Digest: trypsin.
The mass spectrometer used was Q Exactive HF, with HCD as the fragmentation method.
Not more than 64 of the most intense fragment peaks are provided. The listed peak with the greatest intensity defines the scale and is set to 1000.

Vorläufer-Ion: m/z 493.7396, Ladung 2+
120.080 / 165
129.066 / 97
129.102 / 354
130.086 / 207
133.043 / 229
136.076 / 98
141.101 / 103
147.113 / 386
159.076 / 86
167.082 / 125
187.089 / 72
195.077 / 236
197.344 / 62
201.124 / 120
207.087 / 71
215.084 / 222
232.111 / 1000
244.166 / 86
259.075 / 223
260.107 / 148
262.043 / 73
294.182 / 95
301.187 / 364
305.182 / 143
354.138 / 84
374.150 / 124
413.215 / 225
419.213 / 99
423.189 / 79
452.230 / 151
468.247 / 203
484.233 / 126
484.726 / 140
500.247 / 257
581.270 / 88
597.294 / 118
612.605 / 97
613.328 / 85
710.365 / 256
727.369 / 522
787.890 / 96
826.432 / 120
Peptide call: C(cam)VNLSHEK 0.99
Formula: C40H67N13O14S
Calculated mass: 985.4651 Da
Precursor mass error: -0.5 ppm
Explained intensity: 49%
Bonds covered: 5 of 7
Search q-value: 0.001
Explained peaks:
- y1, 147.113
- y3, 413.215
- y4, 500.247
- y5, 613.328
- y6, 727.369
- b2, 260.107
- b3, 374.150
- y1-18, 129.102
- y1-17, 130.086
- a1, 133.043
- a2, 232.111
- internal-LS, 201.124
- internal-SHE, 354.138